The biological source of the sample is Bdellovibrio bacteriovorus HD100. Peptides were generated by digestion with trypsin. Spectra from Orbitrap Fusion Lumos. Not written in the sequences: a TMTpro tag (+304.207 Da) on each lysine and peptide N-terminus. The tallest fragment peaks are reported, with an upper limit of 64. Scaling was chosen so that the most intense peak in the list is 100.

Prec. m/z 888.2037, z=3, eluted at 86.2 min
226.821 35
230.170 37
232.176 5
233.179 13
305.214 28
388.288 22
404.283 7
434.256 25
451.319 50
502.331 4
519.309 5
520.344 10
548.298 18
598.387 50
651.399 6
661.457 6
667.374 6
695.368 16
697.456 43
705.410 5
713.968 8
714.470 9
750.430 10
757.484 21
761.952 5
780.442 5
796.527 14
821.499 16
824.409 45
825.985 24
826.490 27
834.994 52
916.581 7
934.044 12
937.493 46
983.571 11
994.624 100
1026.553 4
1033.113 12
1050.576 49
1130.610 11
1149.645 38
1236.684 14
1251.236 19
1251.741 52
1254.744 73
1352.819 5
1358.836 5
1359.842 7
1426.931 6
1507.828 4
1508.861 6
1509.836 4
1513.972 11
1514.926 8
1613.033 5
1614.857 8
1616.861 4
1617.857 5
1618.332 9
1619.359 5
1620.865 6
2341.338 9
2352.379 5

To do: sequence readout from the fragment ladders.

Precursor neutral mass is 2661.589 Da (m/z 888.2037, charge state 3+).

y-ion ladder, read starting at the C-terminus, from H2O plus a proton (19.018):
y1 451.319: +432.301 = K(+304.21)
y2 598.387: +147.068 = F
y3 697.456: +99.069 = V
y4 796.527: +99.071 = V
y6 994.624: +198.097 = a gap that could be P + T
y7 1426.931: +432.307 = K(+304.21)
y8 1513.972: +87.041 = S
y9 1613.033: +99.061 = V
Step from the last y ion to MH+: 1049.56 = unidentified residues

From a start of one proton (1.007), the b ions read from the N-terminal end:
b1 434.256: +433.249 = E with the terminal +304.21
b2 548.298: +114.042 = N
b3 695.368: +147.070 = F
b4 824.409: +129.041 = E
b5 937.493: +113.084 = L/I
b6 1050.576: +113.083 = L/I
b7 1149.645: +99.069 = V
b8 1236.684: +87.039 = S

So far the sequence reads ENFELLVSK[gap 198.097]VVFK, with masses in place of the unread parts. L is written for L/I.

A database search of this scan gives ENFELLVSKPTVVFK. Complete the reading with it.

PT weighs 198.100, for the gap of 198.097.
Calculated mass 2661.593 Da; observed 2661.589 Da.

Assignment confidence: 0.99
Explained peaks: 451.319: y1; 598.387: y2; 697.456: y3; 796.527: y4; 994.624: y6; 1426.931: y7; 713.968: y7++; 1513.972: y8; 757.484: y8++; 1613.033: y9; 434.256: b1; 548.298: b2; 695.368: b3; 824.409: b4; 937.493: b5; 1050.576: b6; 1149.645: b7; 1236.684: b8; 834.994: b9++; 934.044: b11++; 983.571: b12++; 1033.113: b13++; 825.985: b9-H2O++; 667.374: a3; 502.331: SK-H2O internal; 520.344: SK internal; 305.214: intact tag; 714.470: y7++ M+1; 826.490: b9-H2O++ M+1